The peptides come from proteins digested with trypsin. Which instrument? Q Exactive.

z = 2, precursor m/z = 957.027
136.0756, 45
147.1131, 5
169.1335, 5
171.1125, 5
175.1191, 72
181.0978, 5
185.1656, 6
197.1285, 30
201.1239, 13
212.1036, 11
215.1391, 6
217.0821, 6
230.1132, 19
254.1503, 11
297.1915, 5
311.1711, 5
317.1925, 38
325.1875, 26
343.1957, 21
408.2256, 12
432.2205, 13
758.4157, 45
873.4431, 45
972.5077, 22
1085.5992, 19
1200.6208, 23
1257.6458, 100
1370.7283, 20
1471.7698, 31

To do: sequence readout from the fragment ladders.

The neutral mass calculated from the precursor m/z 957.027 and charge 2+ is 1912.039 Da.

y ladder as read from the C-terminus, with water plus a proton (19.018) as the base:
y1 175.1191: +156.1013 = R
y3 317.1925: +142.0734 = perhaps A + A
y4 432.2205: +115.0280 = D
y ion 758.4157: +326.1952 = an unread stretch
y ion 873.4431: +115.0274 = D
y ion 972.5077: +99.0646 = V
y ion 1085.5992: +113.0915 = L/I
y ion 1200.6208: +115.0216 = D
y ion 1257.6458: +57.0250 = G
y ion 1370.7283: +113.0825 = L/I
y ion 1471.7698: +101.0415 = T
What remains between the final y ion and the whole peptide (MH+)? 441.28 = an unread stretch

The b series is read from the N-terminus and starts from a proton (1.007):
b ion 230.1132: +229.1059 = a gap consistent with Q + T
b ion 343.1957: +113.0825 = L/I

Joining the ladders at b 343.1957 and y 1471.7698: 99.09 = V

Reading, N- to C-terminus: [229.1059]LVTLGDLVD[326.1952]D[142.0734]R (unresolved stretches are given as masses). Any L could be I.

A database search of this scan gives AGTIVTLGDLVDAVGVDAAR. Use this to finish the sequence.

AGT weighs 229.106, for the gap of 229.1059.
AVGV weighs 326.195, for the gap of 326.1952.
AA weighs 142.074, for the gap of 142.0734.
Calculated mass 1912.027 Da; observed 1912.039 Da.

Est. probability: 99%
Peak assignments:
m/z 175.12: y1
m/z 317.19: y3
m/z 432.22: y4
m/z 758.42: y8
m/z 873.44: y9
m/z 972.51: y10
m/z 1085.60: y11
m/z 1200.62: y12
m/z 1257.65: y13
m/z 1370.73: y14
m/z 1471.77: y15
m/z 230.11: b3
m/z 343.20: b4
m/z 212.10: b3-H2O
m/z 325.19: b4-H2O
m/z 171.11: internal LG
m/z 197.13: internal TI-H2O
m/z 201.12: internal VT
m/z 215.14: internal TI